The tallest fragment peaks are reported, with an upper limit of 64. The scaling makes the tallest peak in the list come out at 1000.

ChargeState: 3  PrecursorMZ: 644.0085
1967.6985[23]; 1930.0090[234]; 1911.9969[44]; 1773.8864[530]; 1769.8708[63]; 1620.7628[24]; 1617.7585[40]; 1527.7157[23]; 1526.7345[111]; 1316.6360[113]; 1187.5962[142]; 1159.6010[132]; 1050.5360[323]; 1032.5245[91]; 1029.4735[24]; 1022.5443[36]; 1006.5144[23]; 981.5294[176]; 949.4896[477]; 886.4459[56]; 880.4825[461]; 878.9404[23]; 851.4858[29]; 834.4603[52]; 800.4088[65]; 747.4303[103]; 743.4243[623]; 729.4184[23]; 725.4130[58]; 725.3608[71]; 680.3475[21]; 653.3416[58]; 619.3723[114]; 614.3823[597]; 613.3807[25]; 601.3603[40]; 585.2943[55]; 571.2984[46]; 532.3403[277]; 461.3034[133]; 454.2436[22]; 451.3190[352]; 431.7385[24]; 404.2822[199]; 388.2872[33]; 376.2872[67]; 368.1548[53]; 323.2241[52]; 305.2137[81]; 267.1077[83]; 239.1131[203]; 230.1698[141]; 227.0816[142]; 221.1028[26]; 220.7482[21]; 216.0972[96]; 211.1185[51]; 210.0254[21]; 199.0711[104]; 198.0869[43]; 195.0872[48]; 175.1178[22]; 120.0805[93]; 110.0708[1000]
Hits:
  (tmtpro)-VGASQSDTHEYK(tmtpro) (prob. 0.99)
Modified residues: a TMTpro tag on the N-terminus and a TMTpro tag on K12; Chemical formula: C71[13C]14H134N18[15N]4O28; Calculated mass: 1929.0089 Da; Mass error: -2.7 ppm; Bond coverage: 11 of 11; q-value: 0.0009; Neutral mass: 1929.004 Da
Fragment matches: 110.0708 = imm H | 198.0869 = internal SQ-H2O | 211.1185 = internal TH-CO | 216.0972 = internal SQ | 221.1028 = internal TH-H2O | 239.1131 = internal TH | 267.1077 = internal HE | 305.2137 = cleaved tag | 368.1548 = internal THE | 376.2872 = a1 | 404.2822 = b1 | 431.7385 = y4-H2O^2 | 451.3190 = y1 | 461.3034 = b2 | 532.3403 = b3 | 585.2943 = b9-H2O^2 | 601.3603 = b4-H2O | 614.3823 = y2 | 619.3723 = b4 | 725.4130 = y3-H2O | 729.4184 = b5-H2O | 743.4243 = y3 | 747.4303 = b5 | 834.4603 = b6 | 880.4825 = y4 | 949.4896 = b7 | 981.5294 = y5 | 1022.5443 = a8 | 1032.5245 = b8-H2O | 1050.5360 = b8 | 1159.6010 = a9 | 1187.5962 = b9 | 1316.6360 = b10 | 1526.7345 = y11 | 1930.0090 = precursor

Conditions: Proteolysis: trypsin. Instrument = Orbitrap Exploris 480. Fragment peaks have been charge-reduced to 1+ wherever their charge could be determined.